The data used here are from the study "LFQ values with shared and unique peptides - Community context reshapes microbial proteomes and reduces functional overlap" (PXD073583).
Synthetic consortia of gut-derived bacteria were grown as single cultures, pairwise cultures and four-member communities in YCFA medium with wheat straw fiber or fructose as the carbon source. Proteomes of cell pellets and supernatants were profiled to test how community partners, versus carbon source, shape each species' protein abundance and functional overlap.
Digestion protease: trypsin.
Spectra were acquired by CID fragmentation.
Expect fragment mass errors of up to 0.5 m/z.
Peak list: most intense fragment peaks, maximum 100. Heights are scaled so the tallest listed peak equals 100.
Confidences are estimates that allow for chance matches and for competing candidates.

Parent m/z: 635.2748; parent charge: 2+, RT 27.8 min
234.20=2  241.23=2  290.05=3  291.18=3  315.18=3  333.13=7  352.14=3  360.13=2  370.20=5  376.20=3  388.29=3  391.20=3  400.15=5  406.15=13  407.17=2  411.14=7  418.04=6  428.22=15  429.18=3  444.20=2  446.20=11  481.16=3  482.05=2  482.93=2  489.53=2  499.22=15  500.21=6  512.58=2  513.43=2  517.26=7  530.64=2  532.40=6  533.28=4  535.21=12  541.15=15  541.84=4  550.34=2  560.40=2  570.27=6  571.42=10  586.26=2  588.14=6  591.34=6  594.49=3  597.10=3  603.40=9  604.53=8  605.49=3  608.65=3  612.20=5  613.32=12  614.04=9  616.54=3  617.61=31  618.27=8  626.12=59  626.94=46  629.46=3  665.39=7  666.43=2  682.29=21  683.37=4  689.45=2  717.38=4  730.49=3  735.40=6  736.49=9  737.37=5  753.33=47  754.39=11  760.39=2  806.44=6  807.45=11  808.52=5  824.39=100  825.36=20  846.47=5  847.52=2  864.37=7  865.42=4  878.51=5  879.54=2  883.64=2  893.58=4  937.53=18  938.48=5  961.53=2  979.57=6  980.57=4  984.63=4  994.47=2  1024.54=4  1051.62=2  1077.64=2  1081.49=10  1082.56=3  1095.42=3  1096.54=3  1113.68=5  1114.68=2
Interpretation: GMGSIAAM[Oxidation]EN[Deamidated]GSK
Assignment confidence: 90%
Competing matches: GMGSLAAM[Oxidation]EN[Deamidated]GSK (prob. 5%)
Mass alone cannot separate the I and L versions.
Formula: C49H84N14O21S2 | Theoretical neutral mass: 1268.5377 Da | Precursor mass error: -2.1 ppm | Matched intensity: 55% | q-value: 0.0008 | Precursor neutral mass: 1268.535 Da | Order taken from the database: G1-M2, S12-K13
Interpreted peaks under the best match:
234.20: y2
291.18: y3
315.18: b4-H2O
333.13: b4
406.15: y4
407.17: y4 iso1
428.22: b5-H2O
429.18: b5-H2O iso1
446.20: b5
499.22: b6-H2O
500.21: b6-H2O iso1
535.21: y5
541.15: y11(2+)
570.27: b7-H2O
626.12: p-H2O(2+)
682.29: y6
683.37: y6 iso1
717.38: b8-H2O
753.33: y7
754.39: y7 iso1
806.44: y8-H2O
824.39: y8
825.36: y8 iso1
864.37: b9
865.42: b9 iso1
937.53: y9
938.48: y9 iso1
1024.54: y10
1081.49: y11
1082.56: y11 iso1